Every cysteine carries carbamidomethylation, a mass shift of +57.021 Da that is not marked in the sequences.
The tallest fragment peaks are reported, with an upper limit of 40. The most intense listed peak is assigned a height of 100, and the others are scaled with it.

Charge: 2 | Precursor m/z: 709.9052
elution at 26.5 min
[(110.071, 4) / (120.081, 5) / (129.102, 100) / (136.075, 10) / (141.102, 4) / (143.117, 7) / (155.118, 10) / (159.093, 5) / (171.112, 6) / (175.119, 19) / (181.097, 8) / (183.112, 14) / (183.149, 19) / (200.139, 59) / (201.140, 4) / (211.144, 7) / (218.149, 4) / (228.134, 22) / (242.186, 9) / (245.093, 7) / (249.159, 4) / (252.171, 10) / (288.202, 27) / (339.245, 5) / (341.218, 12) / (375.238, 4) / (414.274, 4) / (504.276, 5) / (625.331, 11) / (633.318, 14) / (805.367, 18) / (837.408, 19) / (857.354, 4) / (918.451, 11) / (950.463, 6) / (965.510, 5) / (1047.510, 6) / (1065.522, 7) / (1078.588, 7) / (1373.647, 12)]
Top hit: NLILKPDSSLYR
Match confidence: 99%
Elemental formula: C64H107N17O19
Theoretical neutral mass: 1417.7929 Da
Share of listed intensity explained: 32%
Bond coverage: 6 of 11
Precursor neutral mass: 1417.796 Da
Order not shown by the fragments: N1-L2, P6-D7, S8-Y11
Explained peaks: 136.075 = imm Y; 175.119 = y1; 200.139 = a2; 228.134 = b2; 341.218 = b3; 625.331 = y5; 837.408 = y7; 965.510 = y8; 1078.588 = y9

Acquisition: Species: Mus musculus. Sample details: strain: C57BL/6J; material: retina; extract: global proteome (no glycan enrichment). The peptides come from proteins digested with trypsin. The peptide ions were fragmented by HCD; the mass spectrometer was LTQ Orbitrap Velos.